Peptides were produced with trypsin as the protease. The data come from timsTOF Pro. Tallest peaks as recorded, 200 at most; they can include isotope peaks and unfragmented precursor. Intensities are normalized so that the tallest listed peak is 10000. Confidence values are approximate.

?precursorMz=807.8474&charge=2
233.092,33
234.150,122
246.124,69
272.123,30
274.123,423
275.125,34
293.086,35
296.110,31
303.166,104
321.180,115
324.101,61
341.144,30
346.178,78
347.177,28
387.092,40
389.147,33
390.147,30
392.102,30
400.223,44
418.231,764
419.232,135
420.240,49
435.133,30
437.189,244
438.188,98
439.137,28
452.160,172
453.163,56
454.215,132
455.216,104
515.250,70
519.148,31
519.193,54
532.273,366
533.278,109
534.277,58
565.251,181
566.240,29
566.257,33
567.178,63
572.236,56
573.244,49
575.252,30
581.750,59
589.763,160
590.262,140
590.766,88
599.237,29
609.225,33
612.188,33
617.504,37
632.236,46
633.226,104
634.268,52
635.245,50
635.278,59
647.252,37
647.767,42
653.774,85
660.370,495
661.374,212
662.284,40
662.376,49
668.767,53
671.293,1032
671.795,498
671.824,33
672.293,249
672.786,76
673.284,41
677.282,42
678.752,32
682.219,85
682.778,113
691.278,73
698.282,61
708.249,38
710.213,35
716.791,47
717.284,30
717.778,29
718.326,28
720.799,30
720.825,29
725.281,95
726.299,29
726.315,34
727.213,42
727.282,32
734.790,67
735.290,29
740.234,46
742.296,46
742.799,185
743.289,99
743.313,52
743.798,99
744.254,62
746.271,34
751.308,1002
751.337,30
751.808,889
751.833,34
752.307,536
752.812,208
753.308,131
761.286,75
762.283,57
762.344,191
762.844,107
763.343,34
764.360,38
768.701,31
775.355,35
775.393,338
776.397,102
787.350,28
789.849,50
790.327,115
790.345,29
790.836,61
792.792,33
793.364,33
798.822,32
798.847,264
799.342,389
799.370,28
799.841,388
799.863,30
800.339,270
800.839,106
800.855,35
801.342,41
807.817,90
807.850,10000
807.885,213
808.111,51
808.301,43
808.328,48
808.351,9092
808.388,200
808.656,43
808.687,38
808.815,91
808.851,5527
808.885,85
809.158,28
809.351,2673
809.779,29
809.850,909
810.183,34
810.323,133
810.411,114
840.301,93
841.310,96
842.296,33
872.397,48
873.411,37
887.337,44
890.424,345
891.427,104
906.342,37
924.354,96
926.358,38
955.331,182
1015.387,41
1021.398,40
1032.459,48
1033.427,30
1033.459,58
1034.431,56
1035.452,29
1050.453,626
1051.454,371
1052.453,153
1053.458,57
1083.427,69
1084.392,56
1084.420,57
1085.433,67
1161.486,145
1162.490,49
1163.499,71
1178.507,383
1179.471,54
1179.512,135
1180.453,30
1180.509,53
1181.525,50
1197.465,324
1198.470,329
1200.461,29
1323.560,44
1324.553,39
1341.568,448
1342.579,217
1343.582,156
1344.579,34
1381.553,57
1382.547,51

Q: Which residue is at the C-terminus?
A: It is lysine (K).

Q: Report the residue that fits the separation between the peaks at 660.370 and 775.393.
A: Observed 115.023, residue mass 115.027, matched to aspartate (D).

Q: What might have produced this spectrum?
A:
  IC(+57.02)YQC(+57.02)DDKNPSSK (prob. 99%)

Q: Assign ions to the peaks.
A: {"321.180": "y3", "418.231": "y4", "532.273": "y5", "660.370": "y6", "775.393": "y7", "890.424": "y8", "1050.453": "y9", "1178.507": "y10", "589.763": "y10^2", "1341.568": "y11", "671.293": "y11^2", "751.308": "y12^2", "274.123": "b2", "437.189": "b3", "565.251": "b4", "725.281": "b5", "840.301": "b6", "955.331": "b7", "1083.427": "b8", "1197.465": "b9", "599.237": "b9^2", "647.767": "b10^2", "1381.553": "b11", "691.278": "b11^2", "734.790": "b12^2", "303.166": "y3-H2O", "400.223": "y4-H2O", "515.250": "y5-NH3", "872.397": "y8-H2O", "873.411": "y8-NH3", "1032.459": "y9-H2O", "1033.427": "y9-NH3", "1161.486": "y10-NH3", "1323.560": "y11-H2O", "662.284": "y11-H2O^2", "742.296": "y12-H2O^2", "742.799": "y12-NH3^2", "708.249": "b5-NH3", "1179.471": "b9-H2O", "1180.453": "b9-NH3", "682.778": "b11-NH3^2", "246.124": "a2", "798.847": "p-H2O^2", "799.342": "p-NH3^2", "807.850": "p^2", "272.123": "internal-PSS", "296.110": "internal-C(+57.02)Y-CO", "324.101": "internal-C(+57.02)Y", "452.160": "internal-C(+57.02)YQ", "612.188": "internal-C(+57.02)YQC(+57.02)", "275.125": "b2 iso1", "419.232": "y4 iso1", "420.240": "y4 iso2", "438.188": "b3 iso1", "453.163": "internal-C(+57.02)YQ iso1", "533.278": "y5 iso1", "534.277": "y5 iso2", "566.257": "b4 iso1", "590.262": "y10^2 iso1", "590.766": "y10^2 iso2", "661.374": "y6 iso1", "662.376": "y6 iso2", "671.795": "y11^2 iso1", "672.293": "y11^2 iso2", "735.290": "b12^2 iso1", "751.808": "y12^2 iso1", "752.307": "y12^2 iso2", "752.812": "y12^2 iso3", "776.397": "y7 iso1", "799.841": "p-NH3^2 iso1", "800.339": "p-NH3^2 iso2", "800.839": "p-NH3^2 iso3", "841.310": "b6 iso1", "891.427": "y8 iso1", "1033.459": "y9-H2O iso1", "1051.454": "y9 iso1", "1052.453": "y9 iso2", "1053.458": "y9 iso3", "1162.490": "y10-NH3 iso1", "1163.499": "y10-NH3 iso2", "1179.512": "y10 iso1", "1180.509": "y10 iso2", "1198.470": "b9 iso1", "1324.553": "y11-H2O iso1", "1342.579": "y11 iso1", "1343.582": "y11 iso2", "1344.579": "y11 iso3", "1382.547": "b11 iso1"}